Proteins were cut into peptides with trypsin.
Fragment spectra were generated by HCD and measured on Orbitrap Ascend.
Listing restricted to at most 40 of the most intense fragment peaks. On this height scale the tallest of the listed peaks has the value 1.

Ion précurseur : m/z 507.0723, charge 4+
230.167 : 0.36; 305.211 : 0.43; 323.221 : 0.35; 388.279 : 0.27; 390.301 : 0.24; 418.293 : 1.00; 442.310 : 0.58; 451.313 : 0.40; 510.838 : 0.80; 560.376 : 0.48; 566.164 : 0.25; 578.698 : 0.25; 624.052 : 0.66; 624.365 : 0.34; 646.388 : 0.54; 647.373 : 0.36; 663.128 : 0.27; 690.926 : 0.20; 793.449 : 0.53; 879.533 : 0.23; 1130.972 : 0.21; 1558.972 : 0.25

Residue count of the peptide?
Peptide length = 9 residues.

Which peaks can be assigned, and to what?
451.313 -> y1 +K(+304.21) | 442.310 -> y2++ +K(+304.21) | 510.838 -> y3++ +H | 560.376 -> y4++ +V | 418.293 -> b1 +(+304.21)-I | 646.388 -> b3 +PM | 793.449 -> b4 +F | 390.301 -> a1 | 305.211 -> whole tag

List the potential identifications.
(+304.21)-IPMFIVHK(+304.21)K(+304.21) (confidence 99%)